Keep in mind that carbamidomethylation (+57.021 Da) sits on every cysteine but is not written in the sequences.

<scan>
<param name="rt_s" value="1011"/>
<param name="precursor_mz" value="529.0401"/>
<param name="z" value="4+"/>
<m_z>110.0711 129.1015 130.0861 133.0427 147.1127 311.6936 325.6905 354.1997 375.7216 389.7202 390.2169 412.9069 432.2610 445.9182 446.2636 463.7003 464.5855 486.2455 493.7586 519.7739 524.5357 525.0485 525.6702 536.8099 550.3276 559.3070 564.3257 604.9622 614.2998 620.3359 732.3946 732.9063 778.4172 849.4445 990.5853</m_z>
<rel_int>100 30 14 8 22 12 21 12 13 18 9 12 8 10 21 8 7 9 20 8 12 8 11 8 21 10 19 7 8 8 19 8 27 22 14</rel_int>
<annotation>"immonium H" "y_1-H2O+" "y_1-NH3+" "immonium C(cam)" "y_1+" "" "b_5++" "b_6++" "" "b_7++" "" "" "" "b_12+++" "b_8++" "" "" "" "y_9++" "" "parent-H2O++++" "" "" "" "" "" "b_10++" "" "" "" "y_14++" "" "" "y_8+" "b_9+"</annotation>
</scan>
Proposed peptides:
1. RKVEHGALVHHAGTVTCLK, 99%
Modified residues: only the fixed ones
Precursor mass error: -2.9 ppm
Intensity explained: 64%
Backbone bonds with an ion: 9 of 18
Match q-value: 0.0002
Precursor neutral mass: 2112.131 Da
Stretches of unproven order: R1-H5, G13-L18

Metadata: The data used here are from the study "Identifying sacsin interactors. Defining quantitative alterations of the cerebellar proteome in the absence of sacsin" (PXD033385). The study's record names Homo sapiens and Mus musculus. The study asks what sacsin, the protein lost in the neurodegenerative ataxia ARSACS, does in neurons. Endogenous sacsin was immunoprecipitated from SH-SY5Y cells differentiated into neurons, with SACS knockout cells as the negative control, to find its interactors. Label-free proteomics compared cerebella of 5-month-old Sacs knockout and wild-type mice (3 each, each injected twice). The protease used was trypsin. Fragmentation was done with HCD.